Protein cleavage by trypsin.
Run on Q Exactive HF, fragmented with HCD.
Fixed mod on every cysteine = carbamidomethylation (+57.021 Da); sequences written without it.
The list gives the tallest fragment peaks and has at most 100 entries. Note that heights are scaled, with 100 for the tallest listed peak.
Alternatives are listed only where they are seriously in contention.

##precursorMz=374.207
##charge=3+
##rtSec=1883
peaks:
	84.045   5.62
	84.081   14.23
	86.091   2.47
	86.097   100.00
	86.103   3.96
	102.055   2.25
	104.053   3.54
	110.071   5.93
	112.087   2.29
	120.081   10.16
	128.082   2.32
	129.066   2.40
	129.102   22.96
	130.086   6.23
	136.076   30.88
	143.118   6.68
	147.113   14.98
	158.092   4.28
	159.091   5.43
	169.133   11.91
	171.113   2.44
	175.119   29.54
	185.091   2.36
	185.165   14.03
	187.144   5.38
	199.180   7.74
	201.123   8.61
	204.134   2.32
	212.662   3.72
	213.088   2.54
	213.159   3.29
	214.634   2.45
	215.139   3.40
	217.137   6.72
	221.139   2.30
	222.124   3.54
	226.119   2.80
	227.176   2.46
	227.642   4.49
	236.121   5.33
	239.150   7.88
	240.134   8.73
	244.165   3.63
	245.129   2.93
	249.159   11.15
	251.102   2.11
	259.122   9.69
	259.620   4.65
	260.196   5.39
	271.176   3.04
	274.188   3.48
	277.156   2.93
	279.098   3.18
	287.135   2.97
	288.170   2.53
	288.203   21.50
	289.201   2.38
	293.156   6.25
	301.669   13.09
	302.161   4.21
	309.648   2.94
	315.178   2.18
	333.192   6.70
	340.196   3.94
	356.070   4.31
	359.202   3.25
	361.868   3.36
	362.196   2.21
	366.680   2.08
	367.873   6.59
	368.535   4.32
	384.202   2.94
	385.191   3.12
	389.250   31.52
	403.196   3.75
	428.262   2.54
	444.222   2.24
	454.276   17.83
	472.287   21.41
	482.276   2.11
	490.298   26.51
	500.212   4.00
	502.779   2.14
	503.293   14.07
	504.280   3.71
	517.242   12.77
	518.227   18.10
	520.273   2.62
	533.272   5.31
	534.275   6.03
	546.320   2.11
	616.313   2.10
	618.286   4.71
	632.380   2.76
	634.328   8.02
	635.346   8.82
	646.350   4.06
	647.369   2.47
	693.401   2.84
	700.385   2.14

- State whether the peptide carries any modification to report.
  Yes, the following: cyclisation to pyroglutamate on the N-terminus.

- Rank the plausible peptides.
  {"[Gln->pyro-Glu]-QKYDITTLR": "99%"}

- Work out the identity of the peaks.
  175.119,y1
288.203,y2
389.250,y3
490.298,y4
240.134,b2
403.196,b3
518.227,b4
366.680,b6^2+
158.092,y1-17
271.176,y2-17
472.287,y4-18
222.124,b2-18
385.191,b3-18
500.212,b4-18
251.102,b4-17^2+
84.045,a1
187.144,internal-IT-28
215.139,internal-IT
279.098,internal-YD
520.273,internal-KYDI
84.081,imm K-17
86.097,imm L/I
112.087,imm R-17
136.076,imm Y

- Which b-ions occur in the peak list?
  b2, b3, b4 and b6.

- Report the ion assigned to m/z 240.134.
  The signal at m/z 240.134 is annotated b2: the first 2 residues (QK), charge 1+.